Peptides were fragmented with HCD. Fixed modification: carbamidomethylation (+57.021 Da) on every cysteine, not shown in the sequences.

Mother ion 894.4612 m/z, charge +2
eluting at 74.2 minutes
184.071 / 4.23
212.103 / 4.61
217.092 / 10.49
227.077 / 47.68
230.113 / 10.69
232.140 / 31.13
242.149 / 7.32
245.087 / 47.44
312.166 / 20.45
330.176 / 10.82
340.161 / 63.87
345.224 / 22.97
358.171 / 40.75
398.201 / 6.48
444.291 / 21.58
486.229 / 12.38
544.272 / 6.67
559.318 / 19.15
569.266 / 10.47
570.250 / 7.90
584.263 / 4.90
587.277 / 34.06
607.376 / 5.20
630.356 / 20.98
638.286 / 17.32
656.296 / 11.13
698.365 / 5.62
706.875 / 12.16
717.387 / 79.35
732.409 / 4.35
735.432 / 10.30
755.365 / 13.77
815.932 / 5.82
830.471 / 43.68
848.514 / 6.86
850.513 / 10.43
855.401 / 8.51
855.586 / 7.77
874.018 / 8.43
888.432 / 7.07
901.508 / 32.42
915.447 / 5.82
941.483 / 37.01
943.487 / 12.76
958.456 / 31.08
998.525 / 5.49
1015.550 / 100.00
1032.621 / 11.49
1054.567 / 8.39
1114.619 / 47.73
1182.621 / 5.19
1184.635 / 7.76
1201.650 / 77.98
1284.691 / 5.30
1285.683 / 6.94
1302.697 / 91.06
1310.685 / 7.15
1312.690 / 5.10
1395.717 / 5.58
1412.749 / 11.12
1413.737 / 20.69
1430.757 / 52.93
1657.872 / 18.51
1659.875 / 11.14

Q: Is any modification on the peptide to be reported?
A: Yes, report carbamylation on the N-terminus.

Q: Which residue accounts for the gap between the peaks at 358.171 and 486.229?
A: Taking the difference yields 128.058, in agreement with glutamine (Q), residue mass 128.059.

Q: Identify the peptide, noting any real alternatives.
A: [+43.0058]-GGSIQTSVNALSADVLGR
Match probability: 99%
Alternatives: n/a

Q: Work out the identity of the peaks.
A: y2 at 232.140; y3 at 345.224; y4 at 444.291; y5 at 559.318; y6 at 630.356; y7 at 717.387; y8 at 830.471; y9 at 901.508; y10 at 1015.550; y11 at 1114.619; y12 at 1201.650; y13 at 1302.697; y14 at 1430.757; y16(2+) at 815.932; b3 at 245.087; b4 at 358.171; b5 at 486.229; b6 at 587.277; b10 at 958.456; y10-NH3 at 998.525; y13-H2O at 1284.691; y14-H2O at 1412.749; y14-NH3 at 1413.737; y14-H2O(2+) at 706.875; b3-H2O at 227.077; b4-H2O at 340.161; b6-H2O at 569.266; b6-NH3 at 570.250; b7-H2O at 656.296; b8-H2O at 755.365; a3 at 217.092; a4 at 330.176; internal-QT-H2O at 212.103; internal-QT at 230.113; internal-IQ at 242.149; y13-H2O+i at 1285.683

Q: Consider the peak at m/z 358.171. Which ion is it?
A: The peak at m/z 358.171 is b4: the first 4 residues (GGSI), charge 1+.

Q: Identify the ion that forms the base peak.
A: m/z: 1015.550 | Ion: y10 | Description: the last 10 residues (NALSADVLGR), charge 1+

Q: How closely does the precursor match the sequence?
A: Against the calculated m/z of 894.4659, the error is -5.3 ppm.

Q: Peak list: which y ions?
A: y2, y3, y4, y5, y6, y7, y8, y9, y10, y11, y12, y13, y14 and y16.